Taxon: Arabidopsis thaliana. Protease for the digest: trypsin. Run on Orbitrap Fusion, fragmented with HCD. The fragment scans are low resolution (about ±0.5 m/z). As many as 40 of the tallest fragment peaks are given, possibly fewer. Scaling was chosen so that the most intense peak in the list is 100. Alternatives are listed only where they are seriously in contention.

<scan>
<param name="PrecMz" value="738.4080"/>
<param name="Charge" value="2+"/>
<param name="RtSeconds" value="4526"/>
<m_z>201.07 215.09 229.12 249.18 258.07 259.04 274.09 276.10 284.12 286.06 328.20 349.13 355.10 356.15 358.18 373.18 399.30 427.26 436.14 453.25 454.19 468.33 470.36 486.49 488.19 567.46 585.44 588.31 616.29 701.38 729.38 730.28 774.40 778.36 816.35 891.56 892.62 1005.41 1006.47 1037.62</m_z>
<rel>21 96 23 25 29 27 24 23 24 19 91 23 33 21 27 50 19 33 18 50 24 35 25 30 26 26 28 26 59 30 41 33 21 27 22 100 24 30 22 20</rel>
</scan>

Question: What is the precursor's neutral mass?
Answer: It comes to 1474.801 Da, via (m/z − 1.00728) × 2.

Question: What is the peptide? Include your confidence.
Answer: TLLVSAPGLGQYISG, almost certain

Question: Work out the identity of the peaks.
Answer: b2+ 215.09; y3-H2O+ 258.07; y3+ 276.10; b3+ 328.20; a4+ 399.30; b4+ 427.26; b6-H2O+ or y5+ 567.46; b6+ 585.44; prec-H2O++ 729.38; y9+ 891.56; y9+ isotope 892.62; b11+ 1037.62

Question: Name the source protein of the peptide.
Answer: Fructose-bisphosphate aldolase 1, chloroplastic (FBA1, Q9SJU4), residues 101 to 115; the same sequence is also encoded elsewhere (other genes: 1).